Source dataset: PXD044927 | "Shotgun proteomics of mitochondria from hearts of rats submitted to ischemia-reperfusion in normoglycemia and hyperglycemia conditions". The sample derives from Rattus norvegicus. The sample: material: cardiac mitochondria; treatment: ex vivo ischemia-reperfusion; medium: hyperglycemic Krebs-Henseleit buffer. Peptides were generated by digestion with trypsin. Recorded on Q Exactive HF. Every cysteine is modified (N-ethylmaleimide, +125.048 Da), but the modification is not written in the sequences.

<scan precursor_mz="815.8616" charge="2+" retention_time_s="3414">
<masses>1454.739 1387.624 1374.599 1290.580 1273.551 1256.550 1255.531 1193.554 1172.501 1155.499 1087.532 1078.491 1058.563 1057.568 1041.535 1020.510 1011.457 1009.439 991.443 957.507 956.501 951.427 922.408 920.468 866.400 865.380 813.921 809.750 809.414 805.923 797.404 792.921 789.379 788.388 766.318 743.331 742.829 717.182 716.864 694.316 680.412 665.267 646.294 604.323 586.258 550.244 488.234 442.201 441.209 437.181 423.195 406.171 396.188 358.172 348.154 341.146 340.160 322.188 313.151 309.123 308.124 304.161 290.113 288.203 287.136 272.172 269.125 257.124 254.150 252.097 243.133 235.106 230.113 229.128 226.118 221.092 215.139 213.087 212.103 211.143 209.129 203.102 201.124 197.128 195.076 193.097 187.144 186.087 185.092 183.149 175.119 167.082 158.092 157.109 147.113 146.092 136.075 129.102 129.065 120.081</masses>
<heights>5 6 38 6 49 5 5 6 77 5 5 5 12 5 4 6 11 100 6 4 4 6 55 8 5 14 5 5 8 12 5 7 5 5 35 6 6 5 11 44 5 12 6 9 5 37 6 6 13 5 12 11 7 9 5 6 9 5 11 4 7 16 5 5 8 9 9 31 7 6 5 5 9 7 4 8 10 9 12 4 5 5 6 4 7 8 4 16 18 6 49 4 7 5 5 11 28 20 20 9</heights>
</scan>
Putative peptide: AGQTTYSGVTDCFR
Match confidence: 99%
Modified residues: only the fixed ones; Molecular formula: C69H103N19O25S; Theoretical neutral mass: 1629.7093 Da; Error: -0.4 ppm; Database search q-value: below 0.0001; Protein match: Electrogenic aspartate/glutamate antiporter SLC25A13, mitochondrial (Slc25a13, F1LZW6); Taxon: Rattus norvegicus
Assignments:
175.119 y1
322.188 y2
550.244 y3
665.267 y4
766.318 y5
865.380 y6
922.408 y7
1009.439 y8
1172.501 y9
1273.551 y10
1374.599 y11
129.065 b2
257.124 b3
358.172 b4
157.109 y1-18
158.092 y1-17
1255.531 y10-18
742.829 y12-18(2+)
340.160 b4-18
341.146 b4-17
441.209 b5-18
229.128 a3
185.092 internal-TT-18
186.087 internal-GQ
201.124 internal-VT
203.102 internal-TT
212.103 internal-QT-18
230.113 internal-QT
269.125 internal-GQT-18
287.136 internal-GQT
290.113 internal-YSG-18
308.124 internal-YSG
120.081 immonium F
136.075 immonium Y
743.331 y12-18(2+) iso1